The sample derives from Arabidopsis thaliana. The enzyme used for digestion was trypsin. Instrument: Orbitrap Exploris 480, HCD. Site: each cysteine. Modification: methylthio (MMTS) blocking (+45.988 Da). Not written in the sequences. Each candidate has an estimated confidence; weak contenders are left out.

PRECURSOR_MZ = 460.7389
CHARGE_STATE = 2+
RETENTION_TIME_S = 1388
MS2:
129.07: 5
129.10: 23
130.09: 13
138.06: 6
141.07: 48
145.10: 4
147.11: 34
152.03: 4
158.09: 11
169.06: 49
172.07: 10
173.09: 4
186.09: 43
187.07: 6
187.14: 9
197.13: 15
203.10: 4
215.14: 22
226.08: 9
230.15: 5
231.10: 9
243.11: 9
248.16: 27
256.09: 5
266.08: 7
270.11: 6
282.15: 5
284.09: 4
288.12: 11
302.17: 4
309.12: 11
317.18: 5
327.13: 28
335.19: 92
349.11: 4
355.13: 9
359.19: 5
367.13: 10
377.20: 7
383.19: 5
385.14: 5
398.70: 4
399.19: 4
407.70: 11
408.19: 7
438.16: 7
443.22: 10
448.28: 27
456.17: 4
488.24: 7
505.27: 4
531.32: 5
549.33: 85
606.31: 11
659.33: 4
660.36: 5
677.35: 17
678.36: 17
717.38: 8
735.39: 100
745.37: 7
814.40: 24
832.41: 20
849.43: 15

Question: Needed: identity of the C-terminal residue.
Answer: K, that is, lysine.

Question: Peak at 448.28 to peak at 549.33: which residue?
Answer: The peaks are 101.05 apart, matching threonine (T) with residue mass 101.05.

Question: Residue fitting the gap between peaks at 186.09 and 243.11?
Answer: The spacing of 57.02 matches glycine (G), whose residue mass is 57.02.

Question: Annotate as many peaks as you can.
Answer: 735.39 (y7); 335.19 (y3); 549.33 (y5); 169.06 (b2-NH3); 186.09 (b2); 147.11 (y1); 448.28 (y4); 248.16 (y2); 129.10 (y1-H2O); 215.14 (internal TI); 832.41 (y8-NH3); 678.36 (y6); 849.43 (y8); 197.13 (internal TI-H2O); 130.09 (y1-NH3); 158.09 (a2); 288.12 (internal GET); 172.07 (internal NG); 243.11 (b3); 355.13 (b4-NH3); 231.10 (internal ET); 226.08 (b3-NH3); 187.14 (internal TI-CO); 717.38 (y7-H2O); 270.11 (internal GET-H2O); 187.07 (internal GE); 317.18 (y3-H2O); 531.32 (y5-H2O); 230.15 (y2-H2O); 359.19 (y7-H2O²⁺); 660.36 (y6-H2O); 456.17 (b5-NH3); 302.17 (internal TIS); 203.10 (internal ET-CO)

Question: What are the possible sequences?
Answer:
1. ANGETISTK (confidence 99%)